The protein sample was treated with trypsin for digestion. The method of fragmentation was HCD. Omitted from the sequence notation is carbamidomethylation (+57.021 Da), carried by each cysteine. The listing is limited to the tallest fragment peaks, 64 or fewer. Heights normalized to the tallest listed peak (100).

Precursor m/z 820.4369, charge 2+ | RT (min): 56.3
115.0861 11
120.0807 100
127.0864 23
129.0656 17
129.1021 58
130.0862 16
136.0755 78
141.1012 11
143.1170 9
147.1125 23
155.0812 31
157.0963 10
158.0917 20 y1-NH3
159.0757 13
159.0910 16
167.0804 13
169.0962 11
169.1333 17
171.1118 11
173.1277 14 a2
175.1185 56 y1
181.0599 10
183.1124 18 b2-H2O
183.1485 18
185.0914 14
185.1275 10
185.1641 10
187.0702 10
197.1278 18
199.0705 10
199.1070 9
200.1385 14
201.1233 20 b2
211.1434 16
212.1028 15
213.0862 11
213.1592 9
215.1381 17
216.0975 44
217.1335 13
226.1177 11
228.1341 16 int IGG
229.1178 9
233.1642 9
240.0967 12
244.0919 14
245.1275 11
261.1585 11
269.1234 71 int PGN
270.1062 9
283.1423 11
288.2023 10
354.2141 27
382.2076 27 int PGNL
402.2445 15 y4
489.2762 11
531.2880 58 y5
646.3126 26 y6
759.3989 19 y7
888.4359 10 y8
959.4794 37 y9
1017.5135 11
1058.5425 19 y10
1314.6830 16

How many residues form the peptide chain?
The peptide is 16 residues long.

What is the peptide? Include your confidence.
#1 LSPGNLVAELN[Deamidated]EIGGR (99%)

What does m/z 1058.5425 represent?
What appears at m/z 1058.5425 is y10, namely the last 10 residues (VAELNEIGGR), charge 1+.

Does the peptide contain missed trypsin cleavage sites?
None.

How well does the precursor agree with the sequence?
The expected m/z is 820.4361, making the error +0.9 ppm.